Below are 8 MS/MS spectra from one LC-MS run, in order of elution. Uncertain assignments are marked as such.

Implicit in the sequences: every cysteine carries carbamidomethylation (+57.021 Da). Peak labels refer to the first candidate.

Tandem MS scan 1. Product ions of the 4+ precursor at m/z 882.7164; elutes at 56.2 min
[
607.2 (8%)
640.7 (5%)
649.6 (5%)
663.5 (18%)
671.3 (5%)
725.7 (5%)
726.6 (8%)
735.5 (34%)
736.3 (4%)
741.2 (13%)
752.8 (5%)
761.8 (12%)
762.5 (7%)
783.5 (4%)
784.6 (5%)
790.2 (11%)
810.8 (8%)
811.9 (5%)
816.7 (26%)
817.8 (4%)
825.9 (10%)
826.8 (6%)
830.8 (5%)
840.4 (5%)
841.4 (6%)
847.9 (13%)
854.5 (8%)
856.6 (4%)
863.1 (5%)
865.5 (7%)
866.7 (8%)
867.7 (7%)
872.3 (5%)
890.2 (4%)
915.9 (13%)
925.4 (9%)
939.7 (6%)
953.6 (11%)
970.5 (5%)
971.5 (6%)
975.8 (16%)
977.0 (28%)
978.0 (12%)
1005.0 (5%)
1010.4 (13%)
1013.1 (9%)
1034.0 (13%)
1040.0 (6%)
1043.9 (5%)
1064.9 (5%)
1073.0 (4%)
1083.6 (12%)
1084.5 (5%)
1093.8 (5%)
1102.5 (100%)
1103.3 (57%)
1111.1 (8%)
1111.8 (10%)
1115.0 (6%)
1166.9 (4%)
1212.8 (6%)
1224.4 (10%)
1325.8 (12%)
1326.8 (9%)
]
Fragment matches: 953.6 [y8]; 761.8 [y14++]; 825.9 [y15++ +E]; 975.8 [y18++ +TVV]; 1102.5 [y21++ +PGV]; 735.5 [y21+++]; 810.8 [y23+++ +NI]; 977.0 [y28+++]; 671.3 [b7]; 784.6 [b8 +L]; 1212.8 [b12]; 607.2 [b12++]; 1325.8 [b13 +I]; 663.5 [b13++]; 790.2 [b16++ +PGV]; 939.7 [b19++ +TVV]; 854.5 [b9-NH3]; 915.9 [y26+++ or y17-H2O++]; 925.4 [y17++ or b10-NH3]; 1326.8 [b13 isotope]
Call: DANEAVALSARNIPGVTVVEANGINVLDVVNHEK 99%
PTMs: none
Protein: Large ribosomal subunit protein uL4 (rplD, P42921)
Peptide ends: one end was not made by the enzyme

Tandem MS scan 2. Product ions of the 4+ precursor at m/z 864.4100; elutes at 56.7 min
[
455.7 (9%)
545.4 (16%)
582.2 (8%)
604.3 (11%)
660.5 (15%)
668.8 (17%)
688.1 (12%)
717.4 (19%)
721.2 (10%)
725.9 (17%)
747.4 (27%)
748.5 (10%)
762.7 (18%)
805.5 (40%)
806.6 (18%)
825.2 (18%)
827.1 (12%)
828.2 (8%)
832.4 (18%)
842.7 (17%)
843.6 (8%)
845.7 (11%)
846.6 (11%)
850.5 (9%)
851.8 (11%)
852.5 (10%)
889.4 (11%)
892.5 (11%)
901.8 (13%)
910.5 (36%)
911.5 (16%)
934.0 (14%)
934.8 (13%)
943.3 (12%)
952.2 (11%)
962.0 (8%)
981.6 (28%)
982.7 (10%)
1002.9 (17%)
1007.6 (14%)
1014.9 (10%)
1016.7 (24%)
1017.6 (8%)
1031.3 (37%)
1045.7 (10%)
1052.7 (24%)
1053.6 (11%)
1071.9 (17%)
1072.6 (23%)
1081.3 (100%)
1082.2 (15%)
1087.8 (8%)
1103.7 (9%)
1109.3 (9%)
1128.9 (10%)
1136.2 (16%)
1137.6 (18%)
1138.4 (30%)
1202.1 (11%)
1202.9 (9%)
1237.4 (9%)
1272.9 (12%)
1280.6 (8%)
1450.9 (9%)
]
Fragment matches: 545.4 [y4]; 660.5 [y5 +D]; 747.4 [y6 +S]; 910.5 [y7 +Y]; 981.6 [y8 +A]; 1052.7 [y9 +A]; 827.1 [y14++]; 934.0 [y16++ +DV]; 1002.9 [y17++ +H]; 1031.3 [y18++ +G]; 1087.8 [y19++ +I]; 962.0 [y25+++]; 717.4 [b6]; 889.4 [b8 +GD]; 1280.6 [b11 +FDE]; 725.9 [b13++ +IG]; 901.8 [b16++ +HDV]; 952.2 [b17++ +T]; 1016.7 [b18++ +E]; 1081.3 [b19++ +E]; 1137.6 [b20++ +L]; 1237.4 [b22++ +QA]; 1272.9 [b23++ +A]; 892.5 [b16-H2O++ or y7-H2O]; 748.5 [y6 isotope]; 911.5 [y7 isotope]; 982.7 [y8 isotope]; 1053.6 [y9 isotope]
Call: EQGVRFGDFDEIGHDVTEELQAAYSDERLK via the M+1 peak 85%; or EQGVRFGDFDEIGHDVTEELQ[+0.9840]AAYSDERLK 10%
The 1 Da shift has two readings: isotope or deamidation.
PTMs: none
Protein: Uncharacterized protein YpgR (ypgR, P54169)

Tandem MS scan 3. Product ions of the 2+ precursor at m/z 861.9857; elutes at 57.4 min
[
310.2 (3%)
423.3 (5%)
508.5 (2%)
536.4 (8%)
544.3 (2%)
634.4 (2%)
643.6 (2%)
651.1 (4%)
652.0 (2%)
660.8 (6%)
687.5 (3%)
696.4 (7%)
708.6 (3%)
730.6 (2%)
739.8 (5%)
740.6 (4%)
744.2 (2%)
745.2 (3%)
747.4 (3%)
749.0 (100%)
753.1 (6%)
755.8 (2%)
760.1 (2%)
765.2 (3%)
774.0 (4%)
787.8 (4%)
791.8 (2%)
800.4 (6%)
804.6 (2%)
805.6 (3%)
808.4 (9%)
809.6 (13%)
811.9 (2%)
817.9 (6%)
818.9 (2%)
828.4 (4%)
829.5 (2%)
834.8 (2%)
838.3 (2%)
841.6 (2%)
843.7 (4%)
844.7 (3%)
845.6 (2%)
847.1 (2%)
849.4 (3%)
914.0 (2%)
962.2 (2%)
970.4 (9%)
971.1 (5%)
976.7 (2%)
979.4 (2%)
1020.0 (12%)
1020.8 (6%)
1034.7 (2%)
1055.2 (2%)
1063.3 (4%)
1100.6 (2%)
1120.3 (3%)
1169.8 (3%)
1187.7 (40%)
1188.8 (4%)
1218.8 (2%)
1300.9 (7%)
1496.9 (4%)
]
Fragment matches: 634.4 [y6]; 747.4 [y7 +I]; 1187.7 [y11]; 1300.9 [y12 +L]; 651.1 [y12++]; 1496.9 [y14 +PV]; 749.0 [y14++]; 805.6 [y15++ +L]; 423.3 [b4]; 536.4 [b5 +L]; 976.7 [b9]; 1218.8 [b11 +IE]; 809.6 [b15++]; 1169.8 [y11-H2O]; 1188.8 [y11 isotope]
Call: ILPVLPDDLIERATAS 99%
PTMs: none
Protein: NADH dehydrogenase-like protein YjlD (yjlD, P80861)
Peptide ends: one end was not made by the enzyme

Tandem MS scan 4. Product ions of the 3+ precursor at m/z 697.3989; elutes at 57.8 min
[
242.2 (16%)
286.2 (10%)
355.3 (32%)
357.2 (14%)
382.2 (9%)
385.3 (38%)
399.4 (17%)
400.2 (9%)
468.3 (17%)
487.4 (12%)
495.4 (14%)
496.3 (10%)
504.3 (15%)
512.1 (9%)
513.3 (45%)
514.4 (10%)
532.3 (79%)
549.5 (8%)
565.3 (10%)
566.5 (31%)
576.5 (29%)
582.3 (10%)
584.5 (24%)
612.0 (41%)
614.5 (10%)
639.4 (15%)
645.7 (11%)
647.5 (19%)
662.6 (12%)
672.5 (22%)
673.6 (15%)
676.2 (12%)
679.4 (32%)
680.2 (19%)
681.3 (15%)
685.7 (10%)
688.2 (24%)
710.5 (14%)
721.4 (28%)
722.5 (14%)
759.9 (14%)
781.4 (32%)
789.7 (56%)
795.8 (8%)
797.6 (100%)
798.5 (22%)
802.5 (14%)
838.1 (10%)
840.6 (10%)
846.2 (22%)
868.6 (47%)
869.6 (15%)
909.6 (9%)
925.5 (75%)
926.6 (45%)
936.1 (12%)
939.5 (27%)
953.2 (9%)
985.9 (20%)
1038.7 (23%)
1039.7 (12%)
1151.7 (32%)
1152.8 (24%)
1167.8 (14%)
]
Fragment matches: 487.4 [y4]; 797.6 [y7 +PNV]; 399.4 [y7++]; 868.6 [y8 +A]; 939.5 [y9 +A]; 789.7 [y15++]; 846.2 [y16++ +I]; 513.3 [b5]; 355.3 [b7++ +PV]; 909.6 [b9 +TV]; 512.1 [b10++ +I]; 1151.7 [b11 +E]; 576.5 [b11++]; 612.0 [b12++ +A]; 647.5 [b13++ +A]; 802.5 [b16++ +PNV]; 382.2 [b4-H2O]; 514.4 [b5 isotope]; 798.5 [y7 isotope]; 869.6 [y8 isotope]; 1152.8 [b11 isotope]
Call: NGDLIPVTVIEAAPNVVLQK 90%
PTMs: none
Protein: Large ribosomal subunit protein uL3 (rplC, P42920)
Peptide ends: one end was not made by the enzyme

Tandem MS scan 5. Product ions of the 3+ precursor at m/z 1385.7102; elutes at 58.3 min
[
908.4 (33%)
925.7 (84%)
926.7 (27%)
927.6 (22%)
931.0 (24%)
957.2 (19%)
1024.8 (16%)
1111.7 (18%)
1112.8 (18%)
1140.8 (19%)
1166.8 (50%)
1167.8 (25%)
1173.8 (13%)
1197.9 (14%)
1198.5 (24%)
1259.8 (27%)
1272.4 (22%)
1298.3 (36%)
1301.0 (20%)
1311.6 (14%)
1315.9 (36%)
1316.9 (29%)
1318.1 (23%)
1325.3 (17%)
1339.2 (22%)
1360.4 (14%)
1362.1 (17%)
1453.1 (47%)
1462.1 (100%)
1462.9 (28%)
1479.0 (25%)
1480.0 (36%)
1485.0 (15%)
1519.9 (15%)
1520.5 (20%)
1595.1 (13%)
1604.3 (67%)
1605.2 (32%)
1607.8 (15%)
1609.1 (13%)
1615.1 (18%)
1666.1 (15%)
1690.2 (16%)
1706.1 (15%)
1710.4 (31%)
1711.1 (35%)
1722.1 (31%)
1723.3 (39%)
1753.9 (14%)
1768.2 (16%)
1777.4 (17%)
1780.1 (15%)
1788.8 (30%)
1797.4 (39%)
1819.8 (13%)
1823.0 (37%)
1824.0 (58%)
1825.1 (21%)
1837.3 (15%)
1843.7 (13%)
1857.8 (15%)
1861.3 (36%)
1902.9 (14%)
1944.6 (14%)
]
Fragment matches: 925.7 [y8]; 1024.8 [y9 +V]; 1111.7 [y10 +S]; 1315.9 [y12 +GF]; 1479.0 [y13 +Y]; 1462.1 [y27++]; 1604.3 [y30++ +GID]; 1710.4 [y32++ +VL]; 1140.8 [y32+++]; 1768.2 [y33++ +D]; 1861.3 [y35++ +EG]; 1823.0 [b18]; 1339.2 [b26++]; 926.7 [y8 isotope]; 1316.9 [y12 isotope]
Call: YTGLEGDVLGIDRFGASAPGETIIN[+0.9840]EYGFSVPNVVNRVK 30%

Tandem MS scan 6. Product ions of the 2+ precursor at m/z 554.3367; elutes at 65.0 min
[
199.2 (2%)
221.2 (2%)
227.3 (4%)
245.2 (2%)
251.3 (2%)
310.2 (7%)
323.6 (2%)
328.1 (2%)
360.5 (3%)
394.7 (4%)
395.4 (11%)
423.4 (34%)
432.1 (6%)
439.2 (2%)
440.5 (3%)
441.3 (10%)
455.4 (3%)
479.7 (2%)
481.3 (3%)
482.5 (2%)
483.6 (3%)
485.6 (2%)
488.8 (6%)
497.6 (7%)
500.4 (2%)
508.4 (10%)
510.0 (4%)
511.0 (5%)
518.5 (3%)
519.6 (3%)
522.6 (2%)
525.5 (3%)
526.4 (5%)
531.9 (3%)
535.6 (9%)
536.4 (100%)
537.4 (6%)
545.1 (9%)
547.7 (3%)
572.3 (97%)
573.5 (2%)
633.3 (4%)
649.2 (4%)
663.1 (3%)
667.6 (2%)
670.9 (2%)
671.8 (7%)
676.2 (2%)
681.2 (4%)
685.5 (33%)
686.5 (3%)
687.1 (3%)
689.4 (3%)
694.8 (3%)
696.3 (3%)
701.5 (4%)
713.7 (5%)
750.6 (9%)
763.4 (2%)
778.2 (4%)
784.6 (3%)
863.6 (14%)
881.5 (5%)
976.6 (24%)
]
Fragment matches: 245.2 [y2 +LI]; 572.3 [y5 +PDD]; 685.5 [y6 +L]; 881.5 [y8 +PV]; 423.4 [b4]; 536.4 [b5 +L]; 863.6 [b8 +PDD]; 976.6 [b9 +L]; 518.5 [b5-H2O]; 199.2 [a2]; 395.4 [a4]; 508.4 [a5]; 545.1 [precursor-H2O++]; 537.4 [b5 isotope]; 573.5 [y5 isotope]; 686.5 [y6 isotope]
Call: ILPVLPDDLI 99%
PTMs: none
Protein: NADH dehydrogenase-like protein YjlD (yjlD, P80861)
Peptide ends: one end was not made by the enzyme

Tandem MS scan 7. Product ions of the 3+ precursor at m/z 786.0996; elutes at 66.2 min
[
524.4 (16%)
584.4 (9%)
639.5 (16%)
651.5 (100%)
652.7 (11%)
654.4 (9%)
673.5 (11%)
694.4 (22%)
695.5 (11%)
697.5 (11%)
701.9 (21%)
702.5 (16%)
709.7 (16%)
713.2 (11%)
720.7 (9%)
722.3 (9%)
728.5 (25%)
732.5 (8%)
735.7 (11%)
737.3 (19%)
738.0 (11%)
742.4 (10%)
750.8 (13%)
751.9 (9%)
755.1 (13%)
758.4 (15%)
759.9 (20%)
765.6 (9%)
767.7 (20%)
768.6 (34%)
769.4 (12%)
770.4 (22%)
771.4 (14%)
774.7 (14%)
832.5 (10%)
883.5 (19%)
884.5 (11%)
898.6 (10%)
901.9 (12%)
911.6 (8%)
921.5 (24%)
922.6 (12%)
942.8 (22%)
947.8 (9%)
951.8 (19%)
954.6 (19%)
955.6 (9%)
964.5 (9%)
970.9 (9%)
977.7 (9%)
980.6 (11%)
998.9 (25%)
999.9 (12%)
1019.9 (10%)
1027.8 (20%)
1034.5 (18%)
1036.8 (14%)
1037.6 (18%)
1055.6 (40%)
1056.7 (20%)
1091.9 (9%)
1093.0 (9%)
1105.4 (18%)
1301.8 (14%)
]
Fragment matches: 694.4 [y6]; 921.5 [y8 +NL]; 1034.5 [y9 +I]; 1301.8 [y12 +PGL]; 651.5 [y12++]; 701.9 [y13++ +T]; 951.8 [y18++]; 1036.8 [y20++ +GI]; 770.4 [b8]; 883.5 [b9 +I]; 954.6 [b10 +A]; 1055.6 [b11 +T]; 1037.6 [b11-H2O]; 695.5 [y6 isotope]; 771.4 [b8 isotope]; 884.5 [b9 isotope]; 922.6 [y8 isotope]; 955.6 [b10 isotope]; 1056.7 [b11 isotope]
Call: GVQGISDLIATPGLINLDFADVK 90%
PTMs: none
Protein: Cell division protein FtsZ (ftsZ, P17865)
Peptide ends: one end was not made by the enzyme

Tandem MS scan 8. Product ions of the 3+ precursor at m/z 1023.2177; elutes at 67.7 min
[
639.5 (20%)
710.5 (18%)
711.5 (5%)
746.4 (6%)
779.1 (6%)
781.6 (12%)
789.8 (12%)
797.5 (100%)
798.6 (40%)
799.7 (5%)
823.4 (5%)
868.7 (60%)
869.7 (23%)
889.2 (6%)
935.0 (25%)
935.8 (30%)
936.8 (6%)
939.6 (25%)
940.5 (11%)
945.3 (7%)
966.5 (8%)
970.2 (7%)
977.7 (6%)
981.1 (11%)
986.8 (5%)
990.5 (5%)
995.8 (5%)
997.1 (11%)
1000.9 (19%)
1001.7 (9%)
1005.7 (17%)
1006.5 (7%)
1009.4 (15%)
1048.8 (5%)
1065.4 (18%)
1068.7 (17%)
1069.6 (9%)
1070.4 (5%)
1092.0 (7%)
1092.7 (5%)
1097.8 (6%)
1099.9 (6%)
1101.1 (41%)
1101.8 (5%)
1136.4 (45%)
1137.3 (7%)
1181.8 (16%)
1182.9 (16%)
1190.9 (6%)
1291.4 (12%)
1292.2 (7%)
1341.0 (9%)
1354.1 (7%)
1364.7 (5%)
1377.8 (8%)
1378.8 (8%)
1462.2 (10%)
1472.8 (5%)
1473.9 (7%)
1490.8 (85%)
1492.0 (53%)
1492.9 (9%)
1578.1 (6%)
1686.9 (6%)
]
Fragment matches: 797.5 [y7]; 868.7 [y8 +A]; 939.6 [y9 +A]; 1068.7 [y10 +E]; 1181.8 [y11 +I]; 1578.1 [y15]; 789.8 [y15++]; 977.7 [b9]; 1377.8 [b13]; 1490.8 [b14 +I]; 1686.9 [b16 +PV]; 1000.9 [b19++ +TVI]; 1065.4 [b20++ +E]; 1136.4 [b22++ +AA]; 1291.4 [b25++ +PNV]; 1341.0 [b26++ +V]; 1101.8 [y21-H2O++]; 1472.8 [b14-H2O]; 935.0 [b18-H2O++]; 798.6 [y7 isotope]; 869.7 [y8 isotope]; 940.5 [y9 isotope]; 1069.6 [y10 isotope]; 1378.8 [b13 isotope]; 1492.0 [b14 isotope]
Call: IGMTQVFAEN[+0.9840]GDLIPVTVIEAAPNVVLQK 75%; or IGMTQ[+0.9840]VFAENGDLIPVTVIEAAPNVVLQK 5%
Positional isomers that this scan does not fully resolve.

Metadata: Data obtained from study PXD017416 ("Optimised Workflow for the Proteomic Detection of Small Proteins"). The sample material stems from Bacillus subtilis subsp. subtilis str. 168. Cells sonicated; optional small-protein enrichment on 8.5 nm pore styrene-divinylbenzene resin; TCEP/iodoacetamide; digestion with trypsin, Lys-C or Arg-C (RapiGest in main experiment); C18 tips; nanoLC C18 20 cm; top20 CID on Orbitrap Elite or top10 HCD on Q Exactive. Experimental condition: strain: 168 trp+; material: cells (intracellular proteins); extract: Lys-C digest; method: LTQ Orbitrap Elite, CID. Digestion was done with trypsin. Fragment ions were generated by CID. Expect fragment mass errors of up to 0.5 m/z.